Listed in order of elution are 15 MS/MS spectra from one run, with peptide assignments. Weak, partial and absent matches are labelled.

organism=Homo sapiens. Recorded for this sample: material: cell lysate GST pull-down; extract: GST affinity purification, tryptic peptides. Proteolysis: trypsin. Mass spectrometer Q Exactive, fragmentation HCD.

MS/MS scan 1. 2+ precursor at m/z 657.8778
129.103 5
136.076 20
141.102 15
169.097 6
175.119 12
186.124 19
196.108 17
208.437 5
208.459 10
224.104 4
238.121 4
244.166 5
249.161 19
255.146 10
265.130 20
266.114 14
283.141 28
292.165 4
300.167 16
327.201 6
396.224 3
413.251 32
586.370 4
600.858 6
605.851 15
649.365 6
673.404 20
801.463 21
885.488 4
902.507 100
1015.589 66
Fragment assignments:
y1: 175.119
y5: 586.370
y6: 673.404
y7: 801.463
y8: 902.507
y9: 1015.589
y10++: 600.858
b2: 300.167
b3: 413.251
y8-NH3: 885.488
b2-NH3: 283.141
b3-NH3: 396.224
precursor-NH3++: 649.365
Proposed peptide: NK(+57.02)ITQSNAILR, likely; alternatively (+57.02)-NKITQSNAILR, long shot
Localization is not certain.
Protein's organism: Homo sapiens

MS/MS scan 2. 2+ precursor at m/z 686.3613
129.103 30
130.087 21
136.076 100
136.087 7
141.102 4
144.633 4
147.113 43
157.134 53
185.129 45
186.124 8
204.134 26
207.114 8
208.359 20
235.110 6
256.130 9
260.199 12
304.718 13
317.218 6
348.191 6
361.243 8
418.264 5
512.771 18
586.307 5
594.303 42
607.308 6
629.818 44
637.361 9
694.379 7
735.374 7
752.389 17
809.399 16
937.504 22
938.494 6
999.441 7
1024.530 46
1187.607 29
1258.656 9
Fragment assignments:
y1: 147.113
y2: 260.199
y3: 361.243
y5: 637.361
y6: 752.389
y7: 937.504
y8: 1024.530
y8++: 512.771
y9: 1187.607
y9++: 594.303
y10: 1258.656
y10++: 629.818
b2: 185.129
b3: 348.191
b6: 735.374
y1-H2O: 129.103
y1-NH3: 130.087
a2: 157.134
int(AY-CO): 207.114
int(AY): 235.110
Imm-Y: 136.076
Proposed peptide: IAYSK(+57.02)DFETLK, toss-up; alternatively IAYSKD(+57.02)FETLK, long shot
Localization is not certain.

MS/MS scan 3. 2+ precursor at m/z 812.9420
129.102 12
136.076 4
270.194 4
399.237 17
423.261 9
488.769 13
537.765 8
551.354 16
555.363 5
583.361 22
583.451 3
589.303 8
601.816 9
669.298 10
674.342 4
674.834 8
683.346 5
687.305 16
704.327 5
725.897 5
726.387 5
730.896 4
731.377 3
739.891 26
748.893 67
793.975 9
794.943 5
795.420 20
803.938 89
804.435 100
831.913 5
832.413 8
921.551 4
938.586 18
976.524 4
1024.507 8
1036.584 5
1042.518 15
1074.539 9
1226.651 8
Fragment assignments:
y3: 423.261
y4: 551.354
y5: 704.327
y8: 1042.518
y10: 1226.651
b2: 270.194
b3: 399.237
b5: 583.361
b8: 921.551
b9: 1074.539
b9++: 537.765
b10++: 601.816
b11++: 683.346
b12++: 739.891
y1-H2O: 129.102
y5-NH3: 687.305
y8-H2O: 1024.507
y12-H2O++: 725.897
y12-NH3++: 726.387
b11-H2O++: 674.342
b11-NH3++: 674.834
b12-H2O++: 730.896
b12-NH3++: 731.377
a5: 555.363
precursor-H2O++: 803.938
precursor-NH3++: 804.435
Imm-Y: 136.076
Proposed peptide: RIEAIPQIDKYLK with a calcium ion in place of two protons (+37.947 Da) (unlocalised), very likely
Protein's organism: Schistosoma japonicum

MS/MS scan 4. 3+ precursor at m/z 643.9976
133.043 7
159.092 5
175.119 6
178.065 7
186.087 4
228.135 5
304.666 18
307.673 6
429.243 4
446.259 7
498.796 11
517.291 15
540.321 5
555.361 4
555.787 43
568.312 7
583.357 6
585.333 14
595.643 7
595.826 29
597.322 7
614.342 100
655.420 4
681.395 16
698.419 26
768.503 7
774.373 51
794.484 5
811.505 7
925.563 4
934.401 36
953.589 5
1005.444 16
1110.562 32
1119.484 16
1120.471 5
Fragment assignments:
y1: 175.119
y4: 517.291
y5: 614.342
y5++: 307.673
y6: 774.373
y7: 934.401
y8: 1005.444
y9: 1119.484
b5: 585.333
b6: 698.419
b7: 811.505
b8: 925.563
b9++: 498.796
y5-NH3: 597.322
b5-NH3: 568.312
b6-NH3: 681.395
b7-NH3: 794.484
int(NA): 186.087
int(LN): 228.135
Imm-C(cam): 133.043
Imm-W: 159.092
Proposed peptide: KGDK(+43.01)ILLNAC(+57.02)C(+57.02)PGWVR, toss-up; alternatively (+43.01)-KGDKILLNAC(+57.02)C(+57.02)PGWVR, long shot; alternatively K(+43.01)GDKILLNAC(+57.02)C(+57.02)PGWVR, long shot
Localization is not certain.
Protein's organism: Homo sapiens

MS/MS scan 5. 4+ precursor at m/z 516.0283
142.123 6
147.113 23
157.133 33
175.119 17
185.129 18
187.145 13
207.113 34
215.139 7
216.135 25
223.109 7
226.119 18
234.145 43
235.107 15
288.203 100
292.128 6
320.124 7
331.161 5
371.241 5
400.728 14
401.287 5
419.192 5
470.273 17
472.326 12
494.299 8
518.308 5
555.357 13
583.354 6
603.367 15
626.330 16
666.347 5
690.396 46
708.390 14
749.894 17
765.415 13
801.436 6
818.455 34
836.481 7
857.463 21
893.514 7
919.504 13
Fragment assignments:
y1: 147.113
y2: 234.145
y4: 494.299
y5: 666.347
y6: 765.415
y7: 893.514
y12++: 749.894
y14++: 857.463
y15+++: 626.330
b2: 185.129
y2-H2O: 216.135
b6-NH3++: 331.161
a2: 157.133
int(VD(+57.02)F): 419.192
Proposed peptide: IAYSKDFETLKVD(+57.02)FLSK, likely

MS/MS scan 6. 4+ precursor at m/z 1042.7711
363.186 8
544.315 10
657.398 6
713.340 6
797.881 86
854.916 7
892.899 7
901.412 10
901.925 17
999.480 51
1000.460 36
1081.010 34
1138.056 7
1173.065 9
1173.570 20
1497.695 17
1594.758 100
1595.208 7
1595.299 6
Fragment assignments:
y3: 363.186
y14: 1497.695
y15: 1594.758
y15++: 797.881
b18++: 901.412
b20++: 999.480
b21++: 1081.010
b23++: 1173.065
b14-H2O++: 713.340
b18-NH3++: 892.899
int(PVYLA): 544.315
int(PVYLAL): 657.398
b23++ 13C: 1173.570
Proposed peptide: TDMAGPKATKSPEEGAETPVYLALLPPDAEGPHGQFVSEK as its M+3 isotope, toss-up

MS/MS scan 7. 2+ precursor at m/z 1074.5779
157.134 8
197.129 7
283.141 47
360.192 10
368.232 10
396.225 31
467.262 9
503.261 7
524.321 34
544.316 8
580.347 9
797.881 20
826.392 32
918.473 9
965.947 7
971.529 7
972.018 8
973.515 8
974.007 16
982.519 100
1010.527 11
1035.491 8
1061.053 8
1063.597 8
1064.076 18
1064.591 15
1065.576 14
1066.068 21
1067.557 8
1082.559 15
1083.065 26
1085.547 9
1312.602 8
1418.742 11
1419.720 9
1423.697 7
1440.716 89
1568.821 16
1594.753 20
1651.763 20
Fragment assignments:
y5: 503.261
y13: 1440.716
y14: 1568.821
y18++: 982.519
b5: 467.262
b6: 580.347
y13-NH3: 1423.697
y18-H2O++: 973.515
y18-NH3++: 974.007
a2: 157.134
precursor-H2O++: 1065.576
precursor-NH3++: 1066.068
int(PGQ): 283.141
int(LPGQ): 396.225
int(PGQLK): 524.321
Proposed peptide: ALPGQLKPFETLLSQNQGGK plus a sodium ion in place of a proton (+21.982 Da), site not determined, toss-up

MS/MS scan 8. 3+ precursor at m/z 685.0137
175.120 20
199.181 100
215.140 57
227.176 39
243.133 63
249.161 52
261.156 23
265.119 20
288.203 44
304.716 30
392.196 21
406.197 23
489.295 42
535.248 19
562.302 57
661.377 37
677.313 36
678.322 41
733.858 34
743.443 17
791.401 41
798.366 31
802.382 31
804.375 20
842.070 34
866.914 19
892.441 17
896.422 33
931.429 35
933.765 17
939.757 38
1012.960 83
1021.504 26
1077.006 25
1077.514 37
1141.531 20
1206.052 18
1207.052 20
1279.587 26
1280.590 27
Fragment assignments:
y2: 261.156
y3: 392.196
y5: 562.302
y6: 661.377
b5: 678.322
b6: 791.401
b7: 892.441
b8: 1021.504
b10: 1279.587
b10 13C: 1280.590
Proposed peptide: (+57.02)-FRSETITEEELVGLMNK, long shot; alternatively FRSE(+57.02)TITEEELVGLMNK, long shot
Localization is not certain.

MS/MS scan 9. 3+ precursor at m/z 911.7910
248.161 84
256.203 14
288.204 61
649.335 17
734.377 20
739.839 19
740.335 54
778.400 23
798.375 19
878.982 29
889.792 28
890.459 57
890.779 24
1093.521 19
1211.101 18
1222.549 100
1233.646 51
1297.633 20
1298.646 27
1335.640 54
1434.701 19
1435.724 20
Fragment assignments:
y2: 248.161
y11: 1297.633
y11++: 649.335
b6: 734.377
b9: 1093.521
b10: 1222.549
b11: 1335.640
b12: 1434.701
y11-CH4SO: 1233.646
y11 13C: 1298.646
Proposed peptide: FRSETITEEELVGLM(+15.99)NKFVEDTK as its M+2 isotope, very likely
Protein's organism: Homo sapiens
Residues the ladder does not order: F1-I6, T7-E9, G13-D21, T22-K23

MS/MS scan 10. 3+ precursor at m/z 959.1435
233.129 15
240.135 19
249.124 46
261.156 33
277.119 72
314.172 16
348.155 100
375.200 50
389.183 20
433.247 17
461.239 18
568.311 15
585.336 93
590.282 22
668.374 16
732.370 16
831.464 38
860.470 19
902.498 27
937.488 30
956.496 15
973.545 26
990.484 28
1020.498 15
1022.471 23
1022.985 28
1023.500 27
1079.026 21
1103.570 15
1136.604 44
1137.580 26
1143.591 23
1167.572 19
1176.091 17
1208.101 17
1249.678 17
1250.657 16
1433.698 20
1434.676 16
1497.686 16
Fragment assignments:
y2: 261.156
y3: 375.200
y5: 585.336
y6: 732.370
y7: 860.470
y8: 1020.498
y9: 1167.572
y12: 1497.686
y17++: 1022.471
y18++: 1079.026
b2: 277.119
b3: 348.155
b4: 461.239
b5: 590.282
b7: 831.464
b8: 902.498
b9: 973.545
b10: 1136.604
b11: 1249.678
y5-NH3: 568.311
y6-CH4SO: 668.374
y9-CH4SO: 1103.570
y17-CH4SO++: 990.484
b9-NH3: 956.496
a2: 249.124
a4: 433.247
int(EAL): 314.172
Proposed peptide: FEALEKIAAYLQSDQFC(+57.02)KM(+15.99)PINNK as its M+1 isotope, near certain
Protein's organism: Homo sapiens
Residues the ladder does not order: F1-E2, S13-Q15, P20-I21, N23-K24

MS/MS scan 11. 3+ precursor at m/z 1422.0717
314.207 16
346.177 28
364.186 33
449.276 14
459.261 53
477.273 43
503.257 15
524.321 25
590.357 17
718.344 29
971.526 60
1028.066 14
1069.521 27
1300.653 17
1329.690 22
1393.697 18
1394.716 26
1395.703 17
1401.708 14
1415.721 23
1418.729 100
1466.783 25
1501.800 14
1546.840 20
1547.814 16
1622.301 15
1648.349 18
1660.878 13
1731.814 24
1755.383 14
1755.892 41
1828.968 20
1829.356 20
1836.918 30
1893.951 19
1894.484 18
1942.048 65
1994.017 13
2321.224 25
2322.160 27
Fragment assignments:
y5: 503.257
y7: 718.344
y13: 1418.729
y14: 1546.840
y18: 1942.048
y18++: 971.526
y19++: 1028.066
y28++: 1501.800
y32++: 1755.892
y34++: 1893.951
y36++: 1994.017
y36+++: 1329.690
b3: 364.186
b4: 477.273
b5: 590.357
b18++: 1069.521
b20: 2322.160
y13-NH3: 1401.708
b3-H2O: 346.177
b4-H2O: 459.261
a4: 449.276
precursor-H2O+++: 1415.721
int(ISL): 314.207
int(PGQLK): 524.321
Proposed peptide: YISLIYTN(+0.98)YEAGKDDYVKALPGQLKPFETLLSQNQGGK as its M+1 isotope, very likely
Protein's organism: Homo sapiens
Residues the ladder does not order: Y1-I2, T7-E10, A11-K18, P21-L24, P26-L31, S32-Q33, N34-K38

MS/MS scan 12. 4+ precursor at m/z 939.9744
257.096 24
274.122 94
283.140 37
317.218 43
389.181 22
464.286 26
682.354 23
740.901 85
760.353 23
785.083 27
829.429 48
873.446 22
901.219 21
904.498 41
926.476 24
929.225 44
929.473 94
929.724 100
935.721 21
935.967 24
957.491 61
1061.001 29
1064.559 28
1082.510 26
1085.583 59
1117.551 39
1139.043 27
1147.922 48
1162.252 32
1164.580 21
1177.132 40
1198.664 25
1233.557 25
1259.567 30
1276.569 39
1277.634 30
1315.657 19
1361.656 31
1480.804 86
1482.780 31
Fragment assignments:
y3: 317.218
y4: 464.286
y6: 682.354
y7: 829.429
y8: 957.491
y9: 1085.583
y10: 1198.664
y13: 1480.804
y13++: 740.901
y16++: 926.476
y18++: 1064.559
y20++: 1177.132
y20+++: 785.083
b2: 274.122
b10: 1233.557
b17++: 1082.510
b18++: 1139.043
precursor-NH3++++: 935.721
int(PGQ): 283.140
int(PQY): 389.181
int(PQYLEE): 760.353
precursor-NH3++++ 13C: 935.967
Proposed peptide: LC(+57.02)YSSDHEKLK(+43.01)PQYLEELPGQLKQFSMFLGK, long shot; alternatively LC(+57.02)YSSDHEK(+43.01)LKPQYLEELPGQLKQFSMFLGK, long shot
Localization is not certain.

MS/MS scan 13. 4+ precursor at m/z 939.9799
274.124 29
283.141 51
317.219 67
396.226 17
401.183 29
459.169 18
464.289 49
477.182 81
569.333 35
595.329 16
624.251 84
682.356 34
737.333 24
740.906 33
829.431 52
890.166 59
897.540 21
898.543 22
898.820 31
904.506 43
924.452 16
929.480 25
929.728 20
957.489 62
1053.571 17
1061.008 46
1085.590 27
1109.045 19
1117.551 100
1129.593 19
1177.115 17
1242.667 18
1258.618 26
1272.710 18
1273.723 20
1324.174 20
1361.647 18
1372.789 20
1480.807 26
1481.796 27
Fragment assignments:
y3: 317.219
y4: 464.289
y5: 595.329
y6: 682.356
y7: 829.431
y8: 957.489
y9: 1085.590
y13: 1480.807
y13++: 740.906
y20++: 1177.115
b2: 274.124
int(PGQ): 283.141
int(LPGQ): 396.226
Proposed peptide: LC(+57.02)YSSDHEK(+43.01)LKPQYLEELPGQLKQFSMFLGK, long shot; alternatively LC(+57.02)YSSDHEKLK(+43.01)PQYLEELPGQLKQFSMFLGK, long shot
Localization is not certain.

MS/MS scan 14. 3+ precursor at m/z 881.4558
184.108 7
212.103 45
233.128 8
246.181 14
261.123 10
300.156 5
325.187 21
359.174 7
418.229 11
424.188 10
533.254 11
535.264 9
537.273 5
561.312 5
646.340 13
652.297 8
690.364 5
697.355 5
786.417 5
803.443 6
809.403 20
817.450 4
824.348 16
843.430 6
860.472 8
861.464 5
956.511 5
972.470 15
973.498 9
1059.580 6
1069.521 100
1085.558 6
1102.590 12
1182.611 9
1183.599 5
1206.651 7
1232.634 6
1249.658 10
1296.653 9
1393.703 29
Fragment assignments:
y2: 246.181
y4: 418.229
y5: 533.254
y6: 646.340
y7: 809.403
y8: 972.470
y9: 1069.521
y9++: 535.264
y10: 1182.611
y11: 1296.653
y12: 1393.703
y12++: 697.355
b4: 561.312
b5: 690.364
b6: 803.443
b7: 860.472
b9: 1102.590
b10: 1249.658
b6-NH3: 786.417
b7-NH3: 843.430
b8-NH3: 956.511
b9-NH3: 1085.558
b10-NH3: 1232.634
int(PN-CO): 184.108
int(PN): 212.103
int(PY-CO): 233.128
int(PY): 261.123
int(ELG): 300.156
int(PNL): 325.187
int(FPN): 359.174
int(PYY): 424.188
int(LPYY): 537.273
int(PYYID): 652.297
Proposed peptide: NKK(+43.01)FELGLEFPNLPYYIDGDVK, toss-up; alternatively NK(+43.01)KFELGLEFPNLPYYIDGDVK, toss-up; alternatively (+43.01)-NKKFELGLEFPNLPYYIDGDVK, long shot
Localization is not certain.
Protein's organism: Schistosoma japonicum

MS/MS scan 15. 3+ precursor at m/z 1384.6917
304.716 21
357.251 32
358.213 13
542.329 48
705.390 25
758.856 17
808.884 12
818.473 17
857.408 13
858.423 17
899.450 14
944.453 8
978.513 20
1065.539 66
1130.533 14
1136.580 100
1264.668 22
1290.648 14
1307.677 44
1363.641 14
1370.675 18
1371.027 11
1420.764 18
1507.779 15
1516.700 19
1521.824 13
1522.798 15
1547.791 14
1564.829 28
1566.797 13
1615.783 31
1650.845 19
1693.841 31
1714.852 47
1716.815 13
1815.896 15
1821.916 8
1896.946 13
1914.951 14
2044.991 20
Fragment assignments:
y3: 357.251
y5: 542.329
y6: 705.390
y7: 818.473
y8: 978.513
y9: 1065.539
y10: 1136.580
y11: 1307.677
y12: 1420.764
y13: 1507.779
y14: 1564.829
y15: 1693.841
y16: 1821.916
b3: 358.213
b8: 857.408
b9: 944.453
b10: 1130.533
b13: 1516.700
b13++: 758.856
b14: 1615.783
b15: 1714.852
b16: 1815.896
b17: 1914.951
y11-NH3: 1290.648
y14-NH3: 1547.791
b16-H2O++: 899.450
b17-H2O: 1896.946
Proposed peptide: MLLADQGQSWKEEVVTVETWQEGSLK(+43.01)ASC(+57.02)LYGQLPK, very likely
Precursor mass error: +4.6 ppm
Protein's organism: Homo sapiens
Residues the ladder does not order: M1-L3, A4-Q8, K11-E13, E18-W20, G32-Q33, L34-K36